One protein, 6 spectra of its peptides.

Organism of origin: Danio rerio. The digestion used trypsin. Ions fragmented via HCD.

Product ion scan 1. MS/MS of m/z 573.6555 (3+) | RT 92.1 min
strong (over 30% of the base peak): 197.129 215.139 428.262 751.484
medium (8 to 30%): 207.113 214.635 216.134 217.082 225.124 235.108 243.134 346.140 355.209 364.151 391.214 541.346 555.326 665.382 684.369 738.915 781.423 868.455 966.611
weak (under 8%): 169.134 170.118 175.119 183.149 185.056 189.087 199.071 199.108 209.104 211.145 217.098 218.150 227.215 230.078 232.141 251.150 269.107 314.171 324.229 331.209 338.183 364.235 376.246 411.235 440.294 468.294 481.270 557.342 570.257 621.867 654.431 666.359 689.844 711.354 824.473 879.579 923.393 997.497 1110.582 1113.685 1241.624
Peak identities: 169.134 internal PV-CO, 175.119 y(1), 183.149 internal PL-CO, 189.087 internal SE-CO, 197.129 internal PV, 199.071 internal SE-H2O, 207.113 internal FS-CO, 211.145 internal PL, 214.635 y(4)++, 215.139 a(2), 216.134 internal SK, 217.082 internal SE, 217.098 internal FS-H2O, 225.124 b(2)-H2O, 232.141 y(2), 235.108 internal FS, 243.134 b(2), 324.229 internal PLL, 331.209 y(3), 346.140 internal FSE-H2O, 364.151 internal FSE, 376.246 y(7)++, 411.235 y(4)-NH3, 428.262 y(4), 440.294 y(8)++, 541.346 y(5), 557.342 y(10)++, 621.867 y(11)++, 654.431 y(6), 665.382 y(12)++, 738.915 y(13)++, 751.484 y(7), 879.579 y(8), 966.611 y(9), 1113.685 y(10)
Peptide call: ELFSEFSKPLLPVGR
Confidence: very strong, 99%

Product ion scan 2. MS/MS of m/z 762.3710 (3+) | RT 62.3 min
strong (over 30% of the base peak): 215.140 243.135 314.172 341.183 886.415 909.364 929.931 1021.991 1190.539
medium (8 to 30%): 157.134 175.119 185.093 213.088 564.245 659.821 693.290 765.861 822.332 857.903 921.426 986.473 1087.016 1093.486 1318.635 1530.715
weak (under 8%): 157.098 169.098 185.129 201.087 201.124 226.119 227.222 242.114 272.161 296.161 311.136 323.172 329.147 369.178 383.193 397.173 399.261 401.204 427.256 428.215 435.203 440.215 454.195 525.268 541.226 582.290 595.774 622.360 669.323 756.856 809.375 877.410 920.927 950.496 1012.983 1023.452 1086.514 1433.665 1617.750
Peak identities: 157.098 internal PS-CO, 157.134 internal AL-CO, 169.098 internal PA, 175.119 y(1), 185.093 internal PS, 185.129 internal AL, 201.087 internal EA, 201.124 internal LS, 213.088 internal PD, 215.140 a(2), 242.114 internal SGP, 243.135 b(2), 272.161 internal ALS, 296.161 b(3)-H2O, 314.172 b(3), 329.147 internal SGPS, 341.183 internal PDK, 397.173 internal PSPD, 399.261 a(4), 401.204 internal EALS, 427.256 b(4), 428.215 internal SPDK, 435.203 y(3), 525.268 internal PSPDK, 564.245 y(4), 595.774 y(10)++, 622.360 internal PDKPAL, 659.821 y(11)++, 693.290 y(5), 756.856 y(13)-H2O++, 765.861 y(13)++, 809.375 y(14)++, 822.332 y(6), 857.903 y(15)++, 877.410 y(16)-H2O++, 886.415 y(16)++, 909.364 y(7), 920.927 y(17)-H2O++, 921.426 y(17)-NH3++, 929.931 y(17)++, 986.473 y(18)++, 1012.983 y(19)-H2O++, 1021.991 y(19)++, 1086.514 y(20)++, 1087.016 y(20)++ 13C, 1093.486 y(9), 1190.539 y(10), 1318.635 y(11), 1433.665 y(12), 1530.715 y(13), 1617.750 y(14)
Peptide call: LEALSGPSPDKPALSEEEMER
Confidence: very strong, 99%

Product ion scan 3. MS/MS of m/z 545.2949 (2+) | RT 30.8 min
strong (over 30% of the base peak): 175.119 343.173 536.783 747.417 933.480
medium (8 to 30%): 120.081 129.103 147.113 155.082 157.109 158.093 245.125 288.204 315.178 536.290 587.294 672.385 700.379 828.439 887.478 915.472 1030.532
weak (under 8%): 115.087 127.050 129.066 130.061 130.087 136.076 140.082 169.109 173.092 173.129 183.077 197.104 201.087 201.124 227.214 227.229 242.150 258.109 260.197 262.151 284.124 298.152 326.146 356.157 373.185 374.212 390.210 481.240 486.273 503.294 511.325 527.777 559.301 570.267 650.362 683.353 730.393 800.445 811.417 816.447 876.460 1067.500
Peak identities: 120.081 immonium F, 157.109 y(1)-H2O, 158.093 y(1)-NH3, 175.119 y(1), 197.104 b(2)-NH3, 242.150 internal LQ, 245.125 y(2)-NH3, 262.151 y(2), 284.124 internal GEP, 315.178 a(3), 326.146 b(3)-NH3, 343.173 b(3), 373.185 y(3)-NH3, 374.212 y(6)++, 390.210 y(3), 486.273 y(4)-NH3, 503.294 y(4), 536.290 parent-H2O++, 536.783 parent-NH3++, 559.301 a(5), 570.267 b(5)-NH3, 587.294 b(5), 650.362 y(5), 672.385 a(6), 683.353 b(6)-NH3, 700.379 b(6), 730.393 y(6)-NH3, 747.417 y(6), 800.445 a(7), 811.417 b(7)-NH3, 828.439 b(7), 876.460 y(7), 887.478 a(8), 915.472 b(8), 933.480 y(8)
Peptide call: RGEPFLQSR
Confidence: very strong, 99%

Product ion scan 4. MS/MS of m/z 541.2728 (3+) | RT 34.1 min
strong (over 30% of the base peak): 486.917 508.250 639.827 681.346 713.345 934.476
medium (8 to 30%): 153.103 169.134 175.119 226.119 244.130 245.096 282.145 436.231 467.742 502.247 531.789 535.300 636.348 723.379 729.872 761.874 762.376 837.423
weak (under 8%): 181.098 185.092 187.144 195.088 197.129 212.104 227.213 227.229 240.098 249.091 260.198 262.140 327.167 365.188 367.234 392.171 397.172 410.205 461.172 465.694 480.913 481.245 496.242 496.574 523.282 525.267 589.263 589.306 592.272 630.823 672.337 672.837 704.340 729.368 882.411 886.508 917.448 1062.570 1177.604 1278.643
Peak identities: 169.134 a(2), 175.119 y(1), 197.129 b(2), 212.104 internal PN, 244.130 internal DK, 245.096 internal PM(ox), 249.091 internal M(ox)T, 436.231 y(3), 461.172 internal PM(ox)TD, 467.742 y(8)++, 496.242 b(5)-CH4SO, 508.250 y(13)+++, 523.282 y(9)-NH3++, 531.789 y(9)++, 535.300 y(4), 589.263 internal PM(ox)TDK, 589.306 y(10)++, 630.823 y(11)-H2O++, 636.348 y(5), 639.827 y(11)++, 681.346 y(12)-CH4SO++, 704.340 y(12)-H2O++, 713.345 y(12)++, 723.379 y(6), 729.872 y(13)-CH4SO++, 761.874 y(13)++, 762.376 y(13)++ 13C, 837.423 y(7), 882.411 b(8)-NH3, 917.448 y(8)-NH3, 934.476 y(8), 1062.570 y(9), 1177.604 y(10), 1278.643 y(11)
Peptide call: VPM(ox)TDKPNSTVNFR
Confidence: very strong, 99%

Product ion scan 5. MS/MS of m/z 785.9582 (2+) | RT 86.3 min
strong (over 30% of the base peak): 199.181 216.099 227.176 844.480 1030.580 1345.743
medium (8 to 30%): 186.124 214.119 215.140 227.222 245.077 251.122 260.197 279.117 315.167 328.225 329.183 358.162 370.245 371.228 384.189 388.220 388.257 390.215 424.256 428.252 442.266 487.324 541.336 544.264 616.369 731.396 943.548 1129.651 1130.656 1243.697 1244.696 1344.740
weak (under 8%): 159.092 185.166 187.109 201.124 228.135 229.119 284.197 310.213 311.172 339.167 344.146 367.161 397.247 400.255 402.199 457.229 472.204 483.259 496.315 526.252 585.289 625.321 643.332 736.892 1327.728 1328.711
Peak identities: 186.124 internal NV-CO, 187.109 internal VS, 199.181 a(2), 201.124 internal ID-CO, 214.119 internal NV, 215.140 internal IT, 216.099 internal TN, 227.176 b(2), 228.135 internal VQ, 229.119 internal ID, 245.077 internal DE, 260.197 y(2), 310.213 b(3)-H2O, 311.172 internal ITN-H2O, 315.167 internal TNV, 328.225 b(3), 329.183 internal ITN, 344.146 internal DEV, 358.162 internal IDE, 370.245 y(3)-H2O, 371.228 y(3)-NH3, 388.257 y(3), 402.199 internal TNVS, 424.256 b(4)-H2O, 428.252 internal ITNV, 442.266 b(4), 457.229 internal VIDE, 472.204 internal DEVQ, 487.324 y(4), 541.336 b(5), 616.369 y(5), 731.396 y(6), 844.480 y(7), 943.548 y(8), 1030.580 y(9), 1129.651 y(10), 1130.656 y(10) 13C, 1243.697 y(11), 1244.696 y(11) 13C, 1344.740 y(12), 1345.743 y(12) 13C
Peptide call: IITNVSVIDEVQLK
Confidence: very strong, 99%

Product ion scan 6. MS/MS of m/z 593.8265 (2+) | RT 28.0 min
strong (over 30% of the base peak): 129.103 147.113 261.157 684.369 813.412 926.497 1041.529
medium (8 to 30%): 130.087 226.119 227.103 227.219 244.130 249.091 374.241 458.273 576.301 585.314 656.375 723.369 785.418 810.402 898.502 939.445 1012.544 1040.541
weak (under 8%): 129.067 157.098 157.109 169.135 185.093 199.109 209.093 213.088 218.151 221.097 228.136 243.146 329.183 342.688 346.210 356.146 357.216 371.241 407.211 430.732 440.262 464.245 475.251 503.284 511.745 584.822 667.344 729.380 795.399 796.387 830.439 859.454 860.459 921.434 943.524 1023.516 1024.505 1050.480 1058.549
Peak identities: 129.103 y(1)-H2O, 130.087 y(1)-NH3, 147.113 y(1), 157.098 internal SP-CO, 185.093 internal SP, 199.109 internal PE-CO, 209.093 internal PE-H2O, 227.103 internal PE, 228.136 internal LN, 243.146 y(2)-H2O, 244.130 y(2)-NH3, 261.157 y(2), 342.688 b(6)++, 356.146 internal PEE, 357.216 y(3)-NH3, 371.241 b(3), 374.241 y(3), 407.211 b(7)++, 440.262 b(4)-H2O, 458.273 b(4), 503.284 y(4), 584.822 parent-H2O++, 585.314 parent-NH3++, 656.375 a(6), 667.344 b(6)-NH3, 684.369 b(6), 729.380 y(6), 785.418 a(7), 795.399 b(7)-H2O, 796.387 b(7)-NH3, 813.412 b(7), 898.502 a(8), 926.497 b(8), 1012.544 a(9), 1023.516 b(9)-NH3, 1040.541 b(9)
Peptide call: RTLSPEELNK
Confidence: very strong, 99%
Likely also present: M(ox)TESFTEQAK (2+), giving 218.151 y(2), 249.091 b(2), 346.210 y(3), 475.251 y(4), 576.301 y(5), 723.369 y(6), 810.402 y(7), 939.445 y(8)

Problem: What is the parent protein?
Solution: Eukaryotic translation initiation factor 4 gamma 3 isoform X1 (eif4g3b, A0AC58IL91).